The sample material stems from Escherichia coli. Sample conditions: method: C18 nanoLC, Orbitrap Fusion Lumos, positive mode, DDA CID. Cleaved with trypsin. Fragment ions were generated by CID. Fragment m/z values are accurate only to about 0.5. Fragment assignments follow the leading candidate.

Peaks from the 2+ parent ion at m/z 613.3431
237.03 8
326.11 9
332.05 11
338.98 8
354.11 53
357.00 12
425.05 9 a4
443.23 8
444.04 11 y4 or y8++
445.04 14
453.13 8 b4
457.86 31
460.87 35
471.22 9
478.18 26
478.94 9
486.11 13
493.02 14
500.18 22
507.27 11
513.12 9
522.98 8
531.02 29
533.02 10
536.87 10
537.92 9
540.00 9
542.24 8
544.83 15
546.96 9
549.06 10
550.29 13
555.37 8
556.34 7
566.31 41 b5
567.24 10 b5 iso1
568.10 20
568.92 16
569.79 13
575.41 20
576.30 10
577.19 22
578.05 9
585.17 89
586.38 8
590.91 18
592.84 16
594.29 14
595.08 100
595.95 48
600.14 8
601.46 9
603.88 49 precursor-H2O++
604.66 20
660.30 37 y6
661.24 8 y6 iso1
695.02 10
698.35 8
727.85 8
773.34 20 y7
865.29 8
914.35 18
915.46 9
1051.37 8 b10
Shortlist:
- (-17.03)-QDLLIESGIVR: highly likely, 90%
Formula: C54H92N14O18
Intensity explained: 17%
Protein: D-phenylhydantoinase (hyuA, Q8XD79)
Location: 19-29
Stretches of unproven order: Q1-L4, E6-V10